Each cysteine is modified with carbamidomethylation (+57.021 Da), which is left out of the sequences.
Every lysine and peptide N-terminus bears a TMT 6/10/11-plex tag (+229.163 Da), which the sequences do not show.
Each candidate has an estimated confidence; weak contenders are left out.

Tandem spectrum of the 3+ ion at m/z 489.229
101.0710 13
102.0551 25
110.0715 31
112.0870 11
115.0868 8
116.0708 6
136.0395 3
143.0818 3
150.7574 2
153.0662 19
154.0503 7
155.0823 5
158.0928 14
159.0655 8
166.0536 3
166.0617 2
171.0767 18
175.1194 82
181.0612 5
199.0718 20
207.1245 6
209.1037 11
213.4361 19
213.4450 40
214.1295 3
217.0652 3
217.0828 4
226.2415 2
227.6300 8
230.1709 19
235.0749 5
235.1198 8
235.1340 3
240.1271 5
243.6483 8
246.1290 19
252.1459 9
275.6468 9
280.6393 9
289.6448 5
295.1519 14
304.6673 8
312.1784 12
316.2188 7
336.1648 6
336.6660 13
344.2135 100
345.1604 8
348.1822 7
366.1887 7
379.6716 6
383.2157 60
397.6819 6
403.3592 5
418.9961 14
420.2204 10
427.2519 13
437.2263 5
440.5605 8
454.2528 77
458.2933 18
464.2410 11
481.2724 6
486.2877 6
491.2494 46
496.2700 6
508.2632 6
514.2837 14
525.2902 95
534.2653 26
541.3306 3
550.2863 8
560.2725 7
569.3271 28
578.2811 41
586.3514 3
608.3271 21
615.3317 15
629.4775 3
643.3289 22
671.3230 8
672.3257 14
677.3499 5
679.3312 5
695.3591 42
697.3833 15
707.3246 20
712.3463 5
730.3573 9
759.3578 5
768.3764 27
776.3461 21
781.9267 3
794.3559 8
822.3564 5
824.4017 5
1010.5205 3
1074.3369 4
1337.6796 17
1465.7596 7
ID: NM[+15.9949]SESM[+15.9949]AAAHR - 0.99
Chemical formula: C54[13C]4H97N18[15N]O21S2
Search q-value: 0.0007
Measured neutral mass: 1464.665 Da
What each peak is: 102.0551 [imm E], 110.0715 [imm H], 112.0870 [imm R-NH3], 115.0868 [int(AA-CO)], 143.0818 [int(AA)], 158.0928 [y(1)-NH3], 175.1194 [y(1)], 199.0718 [int(SE-H2O)], 209.1037 [int(AH)], 217.0652 [int(M[+15.9949]S-H2O)], 217.0828 [int(SE)], 227.6300 [y(4)²⁺], 230.1709 [cleaved tag], 235.0749 [int(M[+15.9949]S)], 295.1519 [y(2)-NH3], 304.6673 [y(6)-CH4SO²⁺], 312.1784 [y(2)], 316.2188 [a(1)], 336.6660 [y(6)²⁺], 344.2135 [b(1)], 366.1887 [y(3)-NH3], 383.2157 [y(3)], 427.2519 [b(2)-CH4SO], 437.2263 [y(4)-NH3], 454.2528 [y(4)], 491.2494 [b(2)], 508.2632 [y(5)-NH3], 514.2837 [b(3)-CH4SO], 525.2902 [y(5)], 550.2863 [a(3)], 560.2725 [b(3)-H2O], 578.2811 [b(3)], 608.3271 [y(6)-CH4SO], 643.3289 [b(4)-CH4SO], 672.3257 [y(6)], 679.3312 [a(4)], 695.3591 [y(7)-CH4SO], 707.3246 [b(4)], 730.3573 [b(5)-CH4SO], 759.3578 [y(7)], 776.3461 [b(5)-H2O], 794.3559 [b(5)], 824.4017 [y(8)-CH4SO]

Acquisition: Source species: Homo sapiens. Recorded for this sample: material: esophageal biopsy; multiplexed: Barrett's esophagus, paired adjacent normal and non-Barrett's control biopsies. Proteins were subjected to digestion with trypsin. Spectra from Q Exactive HF-X. Multiply charged fragments may be listed at their singly charged m/z, since the data were charge-deconvoluted.